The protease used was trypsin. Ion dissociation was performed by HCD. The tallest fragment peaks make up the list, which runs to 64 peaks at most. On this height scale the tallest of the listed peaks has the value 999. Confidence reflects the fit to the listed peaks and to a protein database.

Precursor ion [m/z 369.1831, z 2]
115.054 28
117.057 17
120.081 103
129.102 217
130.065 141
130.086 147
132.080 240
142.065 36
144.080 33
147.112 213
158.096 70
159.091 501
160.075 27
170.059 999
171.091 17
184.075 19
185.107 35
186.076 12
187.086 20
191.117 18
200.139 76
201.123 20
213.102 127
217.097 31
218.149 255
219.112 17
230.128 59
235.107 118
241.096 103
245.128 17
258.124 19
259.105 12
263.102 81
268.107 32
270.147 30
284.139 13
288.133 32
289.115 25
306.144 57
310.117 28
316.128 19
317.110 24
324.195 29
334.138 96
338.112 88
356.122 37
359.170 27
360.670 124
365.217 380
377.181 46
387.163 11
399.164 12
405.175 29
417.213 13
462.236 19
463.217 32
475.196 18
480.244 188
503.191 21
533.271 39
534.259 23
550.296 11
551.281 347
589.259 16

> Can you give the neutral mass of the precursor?
A neutral mass of 736.352 Da follows from (m/z − 1.00728) × 2.

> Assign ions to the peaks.
y1 at 147.112, y2 at 218.149, y3 at 365.217, y4 at 480.244, y5 at 551.281, b2 at 258.124, y1-H2O at 129.102, y1-NH3 at 130.086, y2-H2O at 200.139, y2-NH3 at 201.123, y4-H2O at 462.236, y4-NH3 at 463.217, y5-NH3 at 534.259, b3-NH3 at 356.122, b4-NH3 at 503.191, a2 at 230.128, precursor-NH3++ at 360.670, internal-FA-CO at 191.117, internal-FA at 219.112, internal-N[+0.9840]F-CO at 235.107, internal-N[+0.9840]F at 263.102, internal-AN[+0.9840]F at 334.138, internal-AN[+0.9840]FA at 405.175, imm F at 120.081, imm W at 159.091

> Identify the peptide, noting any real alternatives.
WAN[+0.9840]FAK
Confidence: firm, 99%

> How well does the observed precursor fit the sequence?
-3.8 ppm, based on a calculated m/z of 369.1845.

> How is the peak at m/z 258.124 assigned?
m/z: 258.124 | Ion: b2 | Description: the first 2 residues (WA), charge 1+

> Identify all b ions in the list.
b2.